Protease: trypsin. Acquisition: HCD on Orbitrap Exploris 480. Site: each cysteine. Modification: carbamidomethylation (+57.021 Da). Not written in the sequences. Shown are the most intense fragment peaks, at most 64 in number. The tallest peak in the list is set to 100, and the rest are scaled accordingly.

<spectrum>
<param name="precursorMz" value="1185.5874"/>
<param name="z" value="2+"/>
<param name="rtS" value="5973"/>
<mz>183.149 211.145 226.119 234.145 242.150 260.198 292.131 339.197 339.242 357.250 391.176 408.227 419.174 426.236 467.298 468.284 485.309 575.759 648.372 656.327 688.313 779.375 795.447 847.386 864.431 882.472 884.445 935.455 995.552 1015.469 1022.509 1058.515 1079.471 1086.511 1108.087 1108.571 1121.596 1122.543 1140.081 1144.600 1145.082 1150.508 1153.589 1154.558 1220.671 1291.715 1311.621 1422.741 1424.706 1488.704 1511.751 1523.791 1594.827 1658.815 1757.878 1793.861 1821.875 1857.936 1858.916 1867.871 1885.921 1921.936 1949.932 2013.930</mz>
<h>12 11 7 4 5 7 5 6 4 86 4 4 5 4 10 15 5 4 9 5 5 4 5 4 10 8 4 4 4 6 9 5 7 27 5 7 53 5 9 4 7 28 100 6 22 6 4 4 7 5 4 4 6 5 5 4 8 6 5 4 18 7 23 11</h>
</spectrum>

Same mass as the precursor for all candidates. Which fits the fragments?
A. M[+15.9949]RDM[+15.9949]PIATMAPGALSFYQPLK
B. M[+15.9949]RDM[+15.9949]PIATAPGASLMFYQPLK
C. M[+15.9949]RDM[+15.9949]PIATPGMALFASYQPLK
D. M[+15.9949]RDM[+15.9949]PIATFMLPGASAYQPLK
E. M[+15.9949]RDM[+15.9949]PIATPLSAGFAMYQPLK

M[+15.9949]RDM[+15.9949]PIATMAPGALSFYQPLK, choice A. The matched b and y ions number 20 for A, 11 for B, 10 for C, 10 for D and 10 for E.

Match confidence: firm
Ion assignments: 1153.589 is prec-CH4SO++ | 357.250 is y3 | 1150.508 is b10 | 1086.511 is b10-CH4SO | 1949.932 is b18-CH4SO | 1220.671 is y11 | 468.284 is y4-NH3 | 2013.930 is b18 | 467.298 is y4-H2O | 648.372 is y5 | 882.472 is y7 | 1821.875 is b17-CH4SO | 226.119 is int APG | 1079.471 is b9 | 260.198 is y2 | 1424.706 is b14-CH4SO | 1594.827 is y15 | 1015.469 is b9-CH4SO | 1291.715 is y12 | 419.174 is b3 | 688.313 is b13++ | 485.309 is y4 | 1488.704 is b14 | 1658.815 is b16-CH4SO | 242.150 is int GAL | 795.447 is y6 | 575.759 is b10++ | 391.176 is a3 | 1523.791 is y14 | 995.552 is y8 | 847.386 is b7 | 1311.621 is b13-CH4SO | 339.242 is y3-H2O | 779.375 is b15-H2O++ | 426.236 is int PGALS | 1867.871 is b17-H2O | 1422.741 is y13